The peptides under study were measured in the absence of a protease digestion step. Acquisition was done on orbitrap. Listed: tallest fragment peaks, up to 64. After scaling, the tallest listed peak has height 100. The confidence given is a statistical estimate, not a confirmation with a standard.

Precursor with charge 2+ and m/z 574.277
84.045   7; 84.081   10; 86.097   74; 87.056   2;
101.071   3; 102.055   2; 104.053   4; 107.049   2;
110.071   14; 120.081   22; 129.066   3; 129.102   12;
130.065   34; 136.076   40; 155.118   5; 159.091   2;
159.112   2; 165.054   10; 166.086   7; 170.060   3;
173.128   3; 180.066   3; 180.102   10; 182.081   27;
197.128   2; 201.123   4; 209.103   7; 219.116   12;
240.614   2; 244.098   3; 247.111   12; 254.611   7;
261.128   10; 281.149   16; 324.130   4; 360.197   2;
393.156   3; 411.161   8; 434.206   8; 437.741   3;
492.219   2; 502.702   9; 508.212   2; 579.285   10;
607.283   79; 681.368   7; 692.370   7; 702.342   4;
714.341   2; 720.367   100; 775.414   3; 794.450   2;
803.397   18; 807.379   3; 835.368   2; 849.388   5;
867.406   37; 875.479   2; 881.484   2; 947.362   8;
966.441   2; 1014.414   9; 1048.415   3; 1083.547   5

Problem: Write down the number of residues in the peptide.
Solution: 10 residues long.

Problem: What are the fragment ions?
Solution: immonium L/I 86.097, immonium M 104.053, immonium H 110.071, immonium Y 136.076, y1 182.081, int(PV) 197.128, b2 209.103, int(M(ox)V-CO) 219.116, int(M(ox)V) 247.111, b5²⁺ 254.611, int(LM(ox)) 261.128, y2 281.149, b3 324.130, int(VLM(ox)) 360.197, b4 411.161, b8²⁺ 434.206, b5 508.212, a6 579.285, b6 607.283, a7 692.370, b7 720.367, b8-H2O 849.388, b8 867.406

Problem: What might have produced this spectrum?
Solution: HADSPVLM(ox)VY (0.99)

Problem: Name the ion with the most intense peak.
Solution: m/z 720.367 represents b7, namely the first 7 residues (HADSPVL), charge 1+.

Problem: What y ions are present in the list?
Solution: y1 and y2.